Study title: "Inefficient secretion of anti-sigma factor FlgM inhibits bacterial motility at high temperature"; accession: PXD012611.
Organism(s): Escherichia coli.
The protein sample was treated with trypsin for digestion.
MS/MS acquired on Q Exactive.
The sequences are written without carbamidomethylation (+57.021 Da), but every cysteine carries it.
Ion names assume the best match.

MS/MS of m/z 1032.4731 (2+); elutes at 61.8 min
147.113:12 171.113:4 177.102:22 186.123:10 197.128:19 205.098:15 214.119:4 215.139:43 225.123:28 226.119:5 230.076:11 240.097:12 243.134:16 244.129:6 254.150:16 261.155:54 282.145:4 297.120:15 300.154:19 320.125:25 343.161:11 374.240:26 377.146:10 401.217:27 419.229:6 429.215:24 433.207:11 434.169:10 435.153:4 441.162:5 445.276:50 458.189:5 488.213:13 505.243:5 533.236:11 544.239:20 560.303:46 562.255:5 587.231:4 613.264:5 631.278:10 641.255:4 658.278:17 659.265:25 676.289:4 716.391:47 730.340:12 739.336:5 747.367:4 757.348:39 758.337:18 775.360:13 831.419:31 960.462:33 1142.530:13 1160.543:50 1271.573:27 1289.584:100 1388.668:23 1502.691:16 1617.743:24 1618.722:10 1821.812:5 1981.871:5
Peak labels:
* 147.113 = y1 +K
* 261.155 = y2 +N
* 374.240 = y3 +L
* 445.276 = y4 +A
* 560.303 = y5 +D
* 716.391 = y7 +GV
* 831.419 = y8 +D
* 960.462 = y9 +E
* 1160.543 = y11 +EA
* 1289.584 = y12 +E
* 1502.691 = y14 +NV
* 1821.812 = y17 +GFN[Deamidated]
* 243.134 = b2 +EL
* 300.154 = b3 +G
* 562.255 = b5 +FN[Deamidated]
* 676.289 = b6 +N
* 775.360 = b7 +V
* 244.129 = y2-NH3
* 1142.530 = y11-H2O
* 1271.573 = y12-H2O
* 225.123 = b2-H2O
* 282.145 = b3-H2O
* 429.215 = b4-H2O
* 544.239 = b5-H2O
* 658.278 = b6-H2O
* 659.265 = b6-NH3
* 757.348 = b7-H2O
* 758.337 = b7-NH3
* 215.139 = a2
* 747.367 = a7
* 171.113 = internal LG
* 177.102 = internal GF-CO
* 186.123 = internal NV-CO
* 205.098 = internal GF
* 214.119 = internal NV
* 230.076 = internal N[Deamidated]N
* 320.125 = internal GFN[Deamidated]
* 343.161 = internal NVE
* 377.146 = internal FN[Deamidated]N
* 433.207 = internal LGFN[Deamidated]
* 434.169 = internal GFN[Deamidated]N
* 458.189 = internal N[Deamidated]NVE
ID: ELGFN[Deamidated]NVEEAEDGVDALNK [almost certain, 99%]
Mods: deamidation on N5
Formula: C87H134N22O36
Precursor error: -0.7 ppm
Explained intensity: 80%
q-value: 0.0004
Species: Escherichia coli